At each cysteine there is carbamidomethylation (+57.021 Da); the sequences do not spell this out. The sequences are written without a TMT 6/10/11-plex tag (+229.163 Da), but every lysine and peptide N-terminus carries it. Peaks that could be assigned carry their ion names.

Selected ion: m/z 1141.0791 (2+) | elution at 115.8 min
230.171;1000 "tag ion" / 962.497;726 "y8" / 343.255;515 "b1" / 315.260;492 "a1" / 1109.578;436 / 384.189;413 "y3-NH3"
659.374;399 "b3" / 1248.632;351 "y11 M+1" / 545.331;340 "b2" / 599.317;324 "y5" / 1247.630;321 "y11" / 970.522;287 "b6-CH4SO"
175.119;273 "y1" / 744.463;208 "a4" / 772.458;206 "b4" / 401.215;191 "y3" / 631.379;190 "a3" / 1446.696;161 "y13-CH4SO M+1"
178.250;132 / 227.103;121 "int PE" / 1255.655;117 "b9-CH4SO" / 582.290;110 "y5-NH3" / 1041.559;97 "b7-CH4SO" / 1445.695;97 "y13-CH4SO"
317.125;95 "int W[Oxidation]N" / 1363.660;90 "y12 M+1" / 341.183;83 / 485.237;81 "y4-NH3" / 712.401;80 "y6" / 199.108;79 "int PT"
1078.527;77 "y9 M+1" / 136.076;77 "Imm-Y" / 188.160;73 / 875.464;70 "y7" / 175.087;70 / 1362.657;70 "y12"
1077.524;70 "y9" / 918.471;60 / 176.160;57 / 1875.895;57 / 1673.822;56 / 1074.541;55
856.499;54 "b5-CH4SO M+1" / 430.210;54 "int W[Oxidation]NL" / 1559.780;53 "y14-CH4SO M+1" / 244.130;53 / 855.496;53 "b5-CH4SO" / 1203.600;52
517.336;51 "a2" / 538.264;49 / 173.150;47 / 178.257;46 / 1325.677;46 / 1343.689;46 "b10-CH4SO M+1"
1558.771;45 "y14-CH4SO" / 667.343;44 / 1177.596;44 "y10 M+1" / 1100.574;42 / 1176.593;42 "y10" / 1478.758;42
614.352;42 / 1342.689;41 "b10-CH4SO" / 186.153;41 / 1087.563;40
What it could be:
#1 IW[Oxidation]NLM[Oxidation]DAVDSYIPTPER (90%)
Monoisotopic mass: 2280.1299 Da
Precursor error: +6.0 ppm
Cleavages seen: 14 of 16
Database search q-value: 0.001
Protein's organism: Desulfitobacterium hafniense
Residues the ladder does not order: P13-T14, P15-E16

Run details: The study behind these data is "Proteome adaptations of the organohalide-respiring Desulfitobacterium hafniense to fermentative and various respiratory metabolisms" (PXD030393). The sample derives from Desulfitobacterium hafniense DCB-2. Enzymatic digestion was performed using trypsin. The instrument was Orbitrap Fusion Lumos, and the fragmentation method was HCD.